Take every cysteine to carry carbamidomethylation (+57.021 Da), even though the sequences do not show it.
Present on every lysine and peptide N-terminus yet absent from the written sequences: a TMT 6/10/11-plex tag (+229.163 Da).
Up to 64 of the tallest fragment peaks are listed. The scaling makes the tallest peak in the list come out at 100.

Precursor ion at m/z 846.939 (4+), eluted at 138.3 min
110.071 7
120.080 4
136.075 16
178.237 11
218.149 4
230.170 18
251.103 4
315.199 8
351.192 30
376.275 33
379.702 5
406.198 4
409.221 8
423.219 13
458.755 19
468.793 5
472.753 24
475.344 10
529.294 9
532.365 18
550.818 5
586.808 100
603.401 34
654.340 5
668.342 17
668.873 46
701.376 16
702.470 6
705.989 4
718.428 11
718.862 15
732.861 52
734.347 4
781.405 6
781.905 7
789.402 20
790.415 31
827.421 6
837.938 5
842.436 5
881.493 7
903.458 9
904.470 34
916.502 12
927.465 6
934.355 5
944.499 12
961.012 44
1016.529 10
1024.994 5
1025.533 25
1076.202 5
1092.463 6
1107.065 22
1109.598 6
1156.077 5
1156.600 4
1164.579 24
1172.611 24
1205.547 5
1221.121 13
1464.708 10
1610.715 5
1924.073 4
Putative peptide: RAEDGSVIDYELIDQDARDLYDAGVK (prob. 0.99)
Monoisotopic mass: 3383.7251 Da
Share of listed intensity explained: 84%
Backbone bonds with an ion: 18 of 25
Measured neutral mass: 3383.727 Da
Order taken from the database: R1-D4, I13-D14, Q15-D16, A17-R18, D19-L20
Marked peaks: 136.08 Y immonium, 230.17 cleaved tag, 351.19 b(4)^2, 376.28 y(1), 379.70 b(5)^2, 406.20 internal-YEL, 423.22 b(6)^2, 472.75 b(7)^2, 475.34 y(2), 529.29 b(8)^2, 532.37 y(3), 586.81 b(9)^2, 603.40 y(4), 668.34 b(10)^2, 668.87 y(10)^2, 701.38 b(4), 718.43 y(5), 732.86 b(11)^2, 781.41 y(12)-18^2, 781.91 y(12)-17^2, 789.40 b(12)^2, 790.42 y(12)^2, 827.42 b(6)-18, 842.44 parent-18^4, 881.49 y(6), 903.46 b(14)^2, 904.47 y(14)^2, 916.50 a(7), 927.47 b(7)-17, 944.50 b(7), 961.01 y(15)^2, 1016.53 y(16)-18^2, 1024.99 b(16)^2, 1025.53 y(16)^2, 1107.07 y(17)^2, 1109.60 y(8), 1164.58 y(18)^2, 1172.61 b(9), 1221.12 y(19)^2, 1464.71 b(11)

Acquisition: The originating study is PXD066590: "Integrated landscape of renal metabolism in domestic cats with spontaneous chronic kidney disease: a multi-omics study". The sample originates from Felis catus. Recorded for this sample: material: kidney medulla. Peptides were generated by digestion with trypsin. For these measurements the instrument was Orbitrap Fusion Lumos.